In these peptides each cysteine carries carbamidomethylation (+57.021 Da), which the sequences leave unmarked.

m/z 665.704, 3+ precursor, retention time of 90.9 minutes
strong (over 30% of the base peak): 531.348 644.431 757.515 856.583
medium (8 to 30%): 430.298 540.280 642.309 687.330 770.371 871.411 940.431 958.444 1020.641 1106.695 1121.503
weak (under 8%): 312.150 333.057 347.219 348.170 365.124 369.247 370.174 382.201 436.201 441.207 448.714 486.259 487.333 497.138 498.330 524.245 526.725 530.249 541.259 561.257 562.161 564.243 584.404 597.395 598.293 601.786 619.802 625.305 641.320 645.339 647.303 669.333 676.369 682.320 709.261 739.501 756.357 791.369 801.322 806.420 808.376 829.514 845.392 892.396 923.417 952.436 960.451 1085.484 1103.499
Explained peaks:
ion	m/z
y4+	430.298
y5+	531.348
y6+	644.431
y7+	757.515
y8+	856.583
b7+	687.330
y7-H2O+	739.501
b5-H2O+	441.207
b6-H2O+	540.280
b6-NH3+	541.259
b8-H2O+	770.371
b9-H2O+	871.411
b10-H2O+	958.444
b11-H2O+	1121.503
Potential peptides:
* ASAQTVETTSYVLLTGLIK (0.90)
PTMs: none
Calculated mass: 1994.0936 Da
Share of listed intensity explained: 55%
Residues the ladder does not order: A1-E7, T8-Y11, G16-K19

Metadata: The proteins underwent trypsin digestion. Measurements were performed with timsTOF Pro as the instrument.